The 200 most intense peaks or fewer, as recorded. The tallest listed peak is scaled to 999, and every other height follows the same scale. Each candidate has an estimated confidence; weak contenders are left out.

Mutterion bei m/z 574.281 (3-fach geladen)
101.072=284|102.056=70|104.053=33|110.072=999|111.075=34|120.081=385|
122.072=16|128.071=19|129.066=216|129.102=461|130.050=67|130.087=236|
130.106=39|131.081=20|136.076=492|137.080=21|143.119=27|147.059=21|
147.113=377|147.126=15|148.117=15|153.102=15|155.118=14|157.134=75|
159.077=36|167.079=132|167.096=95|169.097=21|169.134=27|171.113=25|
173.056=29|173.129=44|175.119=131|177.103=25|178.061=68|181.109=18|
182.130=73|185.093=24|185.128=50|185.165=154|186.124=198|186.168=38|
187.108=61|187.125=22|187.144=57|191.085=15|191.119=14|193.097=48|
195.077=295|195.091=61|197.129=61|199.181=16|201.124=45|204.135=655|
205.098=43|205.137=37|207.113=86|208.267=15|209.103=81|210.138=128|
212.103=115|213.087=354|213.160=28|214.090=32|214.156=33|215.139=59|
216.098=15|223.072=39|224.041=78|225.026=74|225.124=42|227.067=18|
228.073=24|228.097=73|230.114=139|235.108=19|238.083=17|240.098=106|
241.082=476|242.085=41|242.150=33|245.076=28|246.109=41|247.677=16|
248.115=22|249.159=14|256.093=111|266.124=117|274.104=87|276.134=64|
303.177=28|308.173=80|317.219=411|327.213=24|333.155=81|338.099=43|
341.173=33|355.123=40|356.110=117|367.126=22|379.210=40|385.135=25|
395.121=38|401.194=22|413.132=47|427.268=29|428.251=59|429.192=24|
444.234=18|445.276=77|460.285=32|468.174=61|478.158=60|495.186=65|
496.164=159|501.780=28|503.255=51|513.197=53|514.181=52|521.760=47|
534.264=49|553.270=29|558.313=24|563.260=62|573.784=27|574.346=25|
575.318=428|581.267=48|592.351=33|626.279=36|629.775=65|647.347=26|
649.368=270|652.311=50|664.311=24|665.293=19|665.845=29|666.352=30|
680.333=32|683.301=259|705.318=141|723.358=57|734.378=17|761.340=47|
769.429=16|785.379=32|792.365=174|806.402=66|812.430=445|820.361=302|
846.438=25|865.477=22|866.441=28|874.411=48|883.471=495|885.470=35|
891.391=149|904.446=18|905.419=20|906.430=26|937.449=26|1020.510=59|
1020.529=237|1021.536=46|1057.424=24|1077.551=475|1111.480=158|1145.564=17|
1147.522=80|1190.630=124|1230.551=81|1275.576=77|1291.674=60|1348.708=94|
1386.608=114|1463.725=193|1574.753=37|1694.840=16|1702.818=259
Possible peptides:
1. QEDGTIGHAYGFQLGK: confident, 99%
Formula: C76H113N21O25 | Calculated monoisotopic mass: 1719.8216 Da | Share of listed intensity explained: 65% | Bond coverage: 14 of 15 | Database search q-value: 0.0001 | Stretches of unproven order: Q1-E2
Peaks accounted for: 147.11 y1 | 204.14 y2 | 317.22 y3 | 445.28 y4 | 592.35 y5 | 649.37 y6 | 812.43 y7 | 883.47 y8 | 1020.53 y9 | 1077.55 y10 | 1190.63 y11 | 1291.67 y12 | 1348.71 y13 | 1463.73 y14 | 129.10 y1-H2O | 130.09 y1-NH3 | 186.12 y2-H2O | 187.11 y2-NH3 | 427.27 y4-H2O | 428.25 y4-NH3 | 866.44 y8-NH3 | 665.85 y13-H2O^2 | 723.36 y14-H2O^2 | 240.10 b2-H2O | 241.08 b2-NH3 | 355.12 b3-H2O | 356.11 b3-NH3 | 413.13 b4-NH3 | 513.20 b5-H2O | 514.18 b5-NH3 | 626.28 b6-H2O | 683.30 b7-H2O | 820.36 b8-H2O | 891.39 b9-H2O | 1111.48 b11-H2O | 629.78 b12-H2O^2 | 1386.61 b13-H2O | 101.07 a1 | 230.11 a2 | 131.08 int GT-CO | 143.12 int IG-CO | 159.08 int GT | 171.11 int IG | 173.06 int DG | 177.10 int GF-CO | 181.11 int HA-CO | 187.14 int TI-CO | 197.13 int TI-H2O | 205.10 int GF | 207.11 int AY-CO | 209.10 int HA | 214.16 int QL-CO | 215.14 int TI | 227.07 int ED-H2O | 235.11 int AY | 242.15 int QL | 245.08 int ED | 256.09 int DGT-H2O | 266.12 int GHA | 274.10 int DGT | 276.13 int FQ | 308.17 int IGH | 333.16 int GFQ | 379.21 int IGHA | 429.19 int GHAY | 102.06 imm E | 110.07 imm H | 120.08 imm F | 136.08 imm Y | 111.08 imm H iso1 | 130.11 y1-H2O iso1 | 137.08 imm Y iso1 | 148.12 y1 iso1 | 187.13 y2-H2O iso1 | 205.14 y2 iso1 | 242.09 b2-NH3 iso1 | 666.35 y13-H2O^2 iso1 | 1021.54 y9 iso1

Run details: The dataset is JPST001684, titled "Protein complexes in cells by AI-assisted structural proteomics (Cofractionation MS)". organism=Bacillus subtilis subsp. subtilis str. 168. The study maps protein–protein interactions in Bacillus subtilis by combining in-cell crosslinking MS, co-fractionation MS and AlphaFold-Multimer structure prediction. In this co-fractionation dataset, lysates of cells crosslinked in vivo with DSSO and of untreated cells (three replicates each) were separated by size exclusion chromatography and fractions analysed by label-free LC-MS/MS to compare co-elution profiles. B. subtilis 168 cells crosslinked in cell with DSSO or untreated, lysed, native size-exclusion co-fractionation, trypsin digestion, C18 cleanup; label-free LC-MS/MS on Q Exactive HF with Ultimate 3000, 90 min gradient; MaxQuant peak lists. Proteins were digested with trypsin.